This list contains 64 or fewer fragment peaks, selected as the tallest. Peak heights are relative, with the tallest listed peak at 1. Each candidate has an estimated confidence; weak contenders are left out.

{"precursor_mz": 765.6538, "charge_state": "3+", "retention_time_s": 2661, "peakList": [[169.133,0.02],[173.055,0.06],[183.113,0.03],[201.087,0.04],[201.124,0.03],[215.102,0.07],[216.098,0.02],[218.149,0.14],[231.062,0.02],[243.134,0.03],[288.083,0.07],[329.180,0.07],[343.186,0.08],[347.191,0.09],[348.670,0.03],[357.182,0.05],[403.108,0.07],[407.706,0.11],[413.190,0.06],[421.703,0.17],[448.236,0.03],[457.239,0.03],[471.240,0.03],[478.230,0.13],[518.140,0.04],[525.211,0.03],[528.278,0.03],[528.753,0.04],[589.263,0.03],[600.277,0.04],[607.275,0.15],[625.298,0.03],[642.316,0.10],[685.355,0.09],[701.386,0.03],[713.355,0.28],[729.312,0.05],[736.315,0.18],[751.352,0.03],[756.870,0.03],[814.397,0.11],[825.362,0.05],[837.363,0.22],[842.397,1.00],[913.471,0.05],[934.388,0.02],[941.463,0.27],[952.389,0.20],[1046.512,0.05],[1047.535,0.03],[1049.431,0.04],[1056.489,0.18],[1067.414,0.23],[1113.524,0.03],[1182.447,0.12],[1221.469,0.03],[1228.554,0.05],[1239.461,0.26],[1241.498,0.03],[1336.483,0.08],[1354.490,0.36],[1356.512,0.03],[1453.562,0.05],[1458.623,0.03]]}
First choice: LERENAEVDGDDDTEEMEAK
Estimated probability: 99%
Runners-up: none in contention
Calculated mass: 2293.9492 Da; Error: -4.2 ppm; Bonds covered: 16 of 19; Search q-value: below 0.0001; Protein match: Eukaryotic translation initiation factor 2 subunit 1 (Eif2s1, G3H1M4); Protein positions: 293-312; Organism: Cricetulus griseus
Labelled peaks: 173.055: int DG, 201.087: int AE, 201.124: y2-NH3, 215.102: int VD, 218.149: y2, 231.062: int DD, 243.134: b2, 288.083: int DGD, 329.180: y3-H2O, 347.191: y3, 348.670: b6-NH3^2, 357.182: b6^2, 403.108: int DGDD, 413.190: b7-NH3^2, 421.703: b7^2, 471.240: b8^2, 478.230: y4, 525.211: y9-H2O^2, 528.278: b4, 528.753: b9^2, 589.263: y5-H2O, 607.275: y5, 625.298: b5-NH3, 642.316: b5, 713.355: b6, 736.315: y6, 814.397: a7, 825.362: b7-NH3, 837.363: y7, 842.397: b7, 913.471: a8, 934.388: y8-H2O, 941.463: b8, 952.389: y8, 1056.489: b9, 1067.414: y9, 1113.524: b10, 1182.447: y10, 1221.469: y11-H2O, 1228.554: b11, 1239.461: y11, 1336.483: y12-H2O, 1354.490: y12, 1453.562: y13

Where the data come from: The sample was prepared from Cricetulus griseus. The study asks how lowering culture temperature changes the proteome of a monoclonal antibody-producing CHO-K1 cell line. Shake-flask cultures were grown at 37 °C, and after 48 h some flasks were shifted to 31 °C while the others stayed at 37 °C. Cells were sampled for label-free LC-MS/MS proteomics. Experimental condition: strain: CHO-K1 (monoclonal antibody producing); material: cells; medium: SFM-II; treatment: temperature shift to 31 °C. Proteolysis was carried out with trypsin. MS/MS on Orbitrap Eclipse, fragmentation by HCD.